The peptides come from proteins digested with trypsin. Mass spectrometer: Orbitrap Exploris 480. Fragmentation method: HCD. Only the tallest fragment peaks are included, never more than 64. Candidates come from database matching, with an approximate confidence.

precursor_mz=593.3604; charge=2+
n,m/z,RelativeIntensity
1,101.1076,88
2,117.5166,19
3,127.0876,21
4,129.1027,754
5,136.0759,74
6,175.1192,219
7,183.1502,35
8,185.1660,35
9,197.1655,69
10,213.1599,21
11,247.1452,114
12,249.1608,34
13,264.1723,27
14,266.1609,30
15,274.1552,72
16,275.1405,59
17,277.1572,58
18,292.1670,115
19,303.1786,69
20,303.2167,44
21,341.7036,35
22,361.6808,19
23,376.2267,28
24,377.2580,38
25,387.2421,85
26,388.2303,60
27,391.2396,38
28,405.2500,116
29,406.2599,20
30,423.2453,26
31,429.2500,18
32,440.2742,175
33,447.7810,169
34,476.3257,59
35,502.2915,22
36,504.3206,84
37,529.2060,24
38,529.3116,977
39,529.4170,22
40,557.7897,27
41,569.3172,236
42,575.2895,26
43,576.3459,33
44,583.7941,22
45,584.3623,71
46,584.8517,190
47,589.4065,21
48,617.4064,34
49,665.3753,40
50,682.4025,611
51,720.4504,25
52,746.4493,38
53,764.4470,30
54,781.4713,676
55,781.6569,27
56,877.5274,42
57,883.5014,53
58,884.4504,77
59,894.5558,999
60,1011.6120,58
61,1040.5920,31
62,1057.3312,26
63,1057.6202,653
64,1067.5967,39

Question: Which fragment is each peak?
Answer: y(1) 175.1192, y(2) 303.2167, y(3) 440.2742, y(4) 569.3172, y(5) 682.4025, y(5)++ 341.7036, y(6) 781.4713, y(6)++ 391.2396, y(7) 894.5558, y(7)++ 447.7810, y(8) 1057.6202, y(8)++ 529.3116, b(2) 292.1670, b(3) 405.2500, b(4) 504.3206, b(5) 617.4064, b(6) 746.4493, b(7) 883.5014, b(8) 1011.6120, y(3)-NH3 423.2453, y(5)-NH3 665.3753, y(6)-NH3 764.4470, y(7)-NH3 877.5274, y(8)-NH3 1040.5920, b(2)-H2O 274.1552, b(2)-NH3 275.1405, b(3)-H2O 387.2421, a(1) 101.1076, a(2) 264.1723, a(3) 377.2580, a(4) 476.3257, a(5) 589.4065, p-NH3++ 584.8517, internal LV-CO 185.1660, internal LV 213.1599, internal YL-CO 249.1608, internal HK 266.1609, internal YL 277.1572, internal YLV 376.2267, immonium Y 136.0759

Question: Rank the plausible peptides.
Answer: KYLVLEHKR
Posterior probability: 0.99